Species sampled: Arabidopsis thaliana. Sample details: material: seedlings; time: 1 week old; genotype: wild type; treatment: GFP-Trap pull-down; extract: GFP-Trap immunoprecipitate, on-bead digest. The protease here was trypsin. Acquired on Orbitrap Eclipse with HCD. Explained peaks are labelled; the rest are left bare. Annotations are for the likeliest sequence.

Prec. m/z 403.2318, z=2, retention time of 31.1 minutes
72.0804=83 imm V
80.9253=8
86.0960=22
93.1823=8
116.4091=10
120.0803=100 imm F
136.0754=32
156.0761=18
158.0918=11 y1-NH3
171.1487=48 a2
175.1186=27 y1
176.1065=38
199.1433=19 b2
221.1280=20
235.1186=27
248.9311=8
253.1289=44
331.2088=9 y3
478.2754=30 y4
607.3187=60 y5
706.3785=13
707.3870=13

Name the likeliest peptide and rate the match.
VVEFGVR
P(correct): 99%
Alternatives: -

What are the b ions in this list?
b2.

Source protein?
Glutamyl-tRNA(Gln) amidotransferase subunit B, chloroplastic/mitochondrial (GATB, Q9FV81), residues 122 to 128.